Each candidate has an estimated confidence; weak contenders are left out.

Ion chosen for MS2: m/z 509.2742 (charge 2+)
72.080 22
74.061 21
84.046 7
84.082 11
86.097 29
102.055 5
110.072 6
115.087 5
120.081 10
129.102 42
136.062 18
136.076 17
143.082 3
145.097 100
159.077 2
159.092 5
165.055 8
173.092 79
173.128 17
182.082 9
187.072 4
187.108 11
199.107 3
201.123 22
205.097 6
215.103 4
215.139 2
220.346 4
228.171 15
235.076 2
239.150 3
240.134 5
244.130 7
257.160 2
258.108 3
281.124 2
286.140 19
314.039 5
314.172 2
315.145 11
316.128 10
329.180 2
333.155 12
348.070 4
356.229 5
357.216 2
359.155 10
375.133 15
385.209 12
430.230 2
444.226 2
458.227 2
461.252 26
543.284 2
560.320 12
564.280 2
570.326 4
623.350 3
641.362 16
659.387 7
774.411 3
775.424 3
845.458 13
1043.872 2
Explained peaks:
205.097  y1 +W
333.155  y2 +Q
461.252  y3 +K
560.320  y4 +V
659.387  y5 +V
774.411  y6 +D
845.458  y7 +A
173.092  b2 +TA
244.130  b3 +A
359.155  b4 +D
458.227  b5 +V
315.145  y2-H2O
316.128  y2-NH3
444.226  y3-NH3
543.284  y4-NH3
74.061  a1
145.097  a2
430.230  a5
115.087  AA-CO internal
143.082  AA internal
159.077  AD-CO internal
187.072  AD internal
187.108  DV-CO internal
215.103  DV internal
228.171  VK internal
257.160  KQ internal
258.108  AAD internal
286.140  ADV internal
314.172  DVV internal
356.229  VKQ internal
385.209  ADVV internal
72.080  V immonium
84.046  Q-NH3 immonium
84.082  K-NH3 immonium
159.092  W immonium
Leading candidate: TAADVVKQW (secure, 99%)
Modified residues: none; Chemical formula: C46H72N12O14; Theoretical neutral mass: 1016.5291 Da; Error: +4.7 ppm; Bonds covered: 7 of 8; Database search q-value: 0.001; Protein match: RalA-binding protein 1 (RALBP1, Q15311); Taxon: Homo sapiens

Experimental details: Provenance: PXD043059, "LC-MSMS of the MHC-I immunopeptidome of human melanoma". Source species: Homo sapiens. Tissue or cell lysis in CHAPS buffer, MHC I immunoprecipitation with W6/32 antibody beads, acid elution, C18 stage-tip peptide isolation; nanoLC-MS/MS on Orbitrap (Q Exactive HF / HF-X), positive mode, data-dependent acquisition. Sample details: extract: MHC class I immunoprecipitated peptides. Keep in mind that nobody digested this sample with a protease before measuring it.